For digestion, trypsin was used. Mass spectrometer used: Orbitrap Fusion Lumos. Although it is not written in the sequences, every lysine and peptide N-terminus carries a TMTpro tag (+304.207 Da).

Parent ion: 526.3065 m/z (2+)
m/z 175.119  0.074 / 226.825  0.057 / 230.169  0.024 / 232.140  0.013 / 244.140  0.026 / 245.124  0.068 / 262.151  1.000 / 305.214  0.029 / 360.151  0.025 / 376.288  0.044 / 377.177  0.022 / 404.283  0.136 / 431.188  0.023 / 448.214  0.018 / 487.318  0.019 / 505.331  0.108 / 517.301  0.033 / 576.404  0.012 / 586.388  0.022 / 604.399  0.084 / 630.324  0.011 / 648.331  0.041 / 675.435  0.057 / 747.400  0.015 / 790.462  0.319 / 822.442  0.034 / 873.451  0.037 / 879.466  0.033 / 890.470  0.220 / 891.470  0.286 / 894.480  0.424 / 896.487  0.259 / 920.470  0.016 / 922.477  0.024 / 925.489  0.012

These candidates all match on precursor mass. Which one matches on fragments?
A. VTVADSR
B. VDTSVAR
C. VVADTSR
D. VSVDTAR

Best fit: A
How many b and y ions match? 10 for A, 3 for B, 5 for C and 3 for D.

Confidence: 0.99
Fragment annotation:
175.12  y1
262.15  y2
377.18  y3
448.21  y4
648.33  y6
404.28  b1
505.33  b2
604.40  b3
675.44  b4
790.46  b5
244.14  y2-H2O
245.12  y2-NH3
360.15  y3-NH3
431.19  y4-NH3
630.32  y6-H2O
487.32  b2-H2O
586.39  b3-H2O
376.29  a1
576.40  a3
517.30  p-H2O(2+)
305.21  whole tag